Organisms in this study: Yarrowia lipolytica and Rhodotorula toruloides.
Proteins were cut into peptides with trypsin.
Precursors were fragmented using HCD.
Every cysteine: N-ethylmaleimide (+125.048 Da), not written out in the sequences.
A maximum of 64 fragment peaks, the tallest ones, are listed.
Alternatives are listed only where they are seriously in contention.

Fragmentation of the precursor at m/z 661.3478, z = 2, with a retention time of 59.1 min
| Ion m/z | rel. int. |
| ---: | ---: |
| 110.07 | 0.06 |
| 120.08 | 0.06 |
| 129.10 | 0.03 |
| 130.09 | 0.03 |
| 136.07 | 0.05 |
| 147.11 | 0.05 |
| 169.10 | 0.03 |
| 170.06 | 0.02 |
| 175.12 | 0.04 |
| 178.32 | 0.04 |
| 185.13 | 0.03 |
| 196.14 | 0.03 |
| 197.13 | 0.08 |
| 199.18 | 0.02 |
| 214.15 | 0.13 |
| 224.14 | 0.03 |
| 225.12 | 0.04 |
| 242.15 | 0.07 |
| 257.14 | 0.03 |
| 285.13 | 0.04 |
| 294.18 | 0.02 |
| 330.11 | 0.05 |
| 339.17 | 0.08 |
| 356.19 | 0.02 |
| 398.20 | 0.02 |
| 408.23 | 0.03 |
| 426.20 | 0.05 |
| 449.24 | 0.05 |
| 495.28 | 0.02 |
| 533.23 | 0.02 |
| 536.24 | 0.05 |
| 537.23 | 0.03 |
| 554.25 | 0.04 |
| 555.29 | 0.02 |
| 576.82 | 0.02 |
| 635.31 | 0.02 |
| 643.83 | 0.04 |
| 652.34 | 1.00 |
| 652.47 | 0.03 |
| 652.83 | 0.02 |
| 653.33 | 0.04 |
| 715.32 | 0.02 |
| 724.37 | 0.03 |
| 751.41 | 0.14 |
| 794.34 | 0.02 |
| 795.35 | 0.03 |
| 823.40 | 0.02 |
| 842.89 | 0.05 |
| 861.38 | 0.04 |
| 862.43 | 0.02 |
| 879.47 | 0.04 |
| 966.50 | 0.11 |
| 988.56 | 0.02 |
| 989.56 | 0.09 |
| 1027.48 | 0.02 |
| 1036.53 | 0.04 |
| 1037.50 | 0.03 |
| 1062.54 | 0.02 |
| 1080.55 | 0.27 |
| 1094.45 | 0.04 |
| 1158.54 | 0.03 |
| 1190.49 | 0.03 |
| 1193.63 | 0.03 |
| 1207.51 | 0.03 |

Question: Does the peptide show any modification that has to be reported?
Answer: No.

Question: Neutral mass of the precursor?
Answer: From (m/z − 1.00728) × 2 we get 1320.681 Da.

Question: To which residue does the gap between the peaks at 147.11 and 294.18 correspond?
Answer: With a residue mass of 147.07, phenylalanine (F) matches the gap of 147.07.

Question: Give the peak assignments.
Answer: 147.11 = y1 | 294.18 = y2 | 408.23 = y4 | 555.29 = y5 | 652.34 = y6 | 751.41 = y7 | 879.47 = y8 | 966.50 = y9 | 1080.55 = y10 | 1193.63 = y11 | 242.15 = b2 | 356.19 = b3 | 129.10 = y1-H2O | 130.09 = y1-NH3 | 635.31 = y6-NH3 | 862.43 = y8-NH3 | 1062.54 = y10-H2O | 224.14 = b2-H2O | 225.12 = b2-NH3 | 339.17 = b3-NH3 | 426.20 = b4-NH3 | 554.25 = b5-NH3 | 653.33 = b6-NH3 | 1158.54 = b11-NH3 | 214.15 = a2 | 652.83 = p-NH3 2+ | 197.13 = int. VP | 120.08 = imm(F)

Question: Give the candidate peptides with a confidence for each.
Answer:
1) QLNSQVPFGGFK [almost certain, 99%]

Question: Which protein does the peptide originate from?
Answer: Aldehyde dehydrogenase (Rt10032_c03g1479, A0A511KAU6, Rhodotorula toruloides), residues 460 to 471 (shared; other genes: 2).

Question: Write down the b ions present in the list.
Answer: b2 and b3.

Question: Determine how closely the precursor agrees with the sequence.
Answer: Calc. m/z 661.3486, error -1.2 ppm.